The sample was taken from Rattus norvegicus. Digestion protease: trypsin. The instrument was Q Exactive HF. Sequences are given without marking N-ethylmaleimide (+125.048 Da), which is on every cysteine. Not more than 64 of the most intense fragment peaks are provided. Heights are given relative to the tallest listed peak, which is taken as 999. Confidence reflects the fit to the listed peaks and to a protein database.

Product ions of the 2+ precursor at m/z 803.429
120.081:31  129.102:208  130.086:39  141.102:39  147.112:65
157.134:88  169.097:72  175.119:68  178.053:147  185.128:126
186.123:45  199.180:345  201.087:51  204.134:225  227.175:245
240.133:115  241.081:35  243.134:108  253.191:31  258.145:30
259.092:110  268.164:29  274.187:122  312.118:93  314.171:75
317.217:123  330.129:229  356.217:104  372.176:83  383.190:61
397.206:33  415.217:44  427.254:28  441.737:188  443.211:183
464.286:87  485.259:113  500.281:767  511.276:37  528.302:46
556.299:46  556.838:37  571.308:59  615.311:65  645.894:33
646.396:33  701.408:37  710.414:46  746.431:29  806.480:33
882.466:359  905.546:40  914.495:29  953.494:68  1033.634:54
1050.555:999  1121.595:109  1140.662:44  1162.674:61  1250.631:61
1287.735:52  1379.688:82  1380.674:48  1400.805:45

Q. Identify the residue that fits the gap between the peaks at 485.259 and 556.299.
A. A gap of 71.040 fits alanine (A), residue mass 71.037.

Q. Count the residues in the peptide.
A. The peptide is 15 residues long.

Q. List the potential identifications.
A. IIEEAPAPGIDPEVR
Reliability: 99%

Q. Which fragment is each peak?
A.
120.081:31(unassigned)  129.102:208(unassigned)  130.086:39(unassigned)  141.102:39(int AP-CO)  147.112:65(unassigned)
157.134:88(unassigned)  169.097:72(int AP)  175.119:68(y1)  178.053:147(unassigned)  185.128:126(unassigned)
186.123:45(unassigned)  199.180:345(a2)  201.087:51(int EA)  204.134:225(unassigned)  227.175:245(b2)
240.133:115(int APA)  241.081:35(int EE-H2O)  243.134:108(int IE)  253.191:31(unassigned)  258.145:30(unassigned)
259.092:110(int EE)  268.164:29(int PGI)  274.187:122(y2)  312.118:93(int EEA-H2O)  314.171:75(unassigned)
317.217:123(unassigned)  330.129:229(int EEA)  356.217:104(b3)  372.176:83(int IEE)  383.190:61(int PGID)
397.206:33(unassigned)  415.217:44(unassigned)  427.254:28(unassigned)  441.737:188(y8++)  443.211:183(int IEEA)
464.286:87(unassigned)  485.259:113(b4)  500.281:767(y4)  511.276:37(unassigned)  528.302:46(a5)
556.299:46(b5)  556.838:37(unassigned)  571.308:59(unassigned)  615.311:65(y5)  645.894:33(unassigned)
646.396:33(unassigned)  701.408:37(unassigned)  710.414:46(unassigned)  746.431:29(unassigned)  806.480:33(unassigned)
882.466:359(y8)  905.546:40(unassigned)  914.495:29(unassigned)  953.494:68(y9)  1033.634:54(unassigned)
1050.555:999(y10)  1121.595:109(y11)  1140.662:44(unassigned)  1162.674:61(unassigned)  1250.631:61(y12)
1287.735:52(unassigned)  1379.688:82(y13)  1380.674:48(unassigned)  1400.805:45(unassigned)
Likely also present: LAEKEKVDLLFLGK, 2+, precursor 801.98. Ions: y1 147.112, b2 185.128, y2 204.134, b3 314.171, y3 317.217, y4 464.286, b5 571.308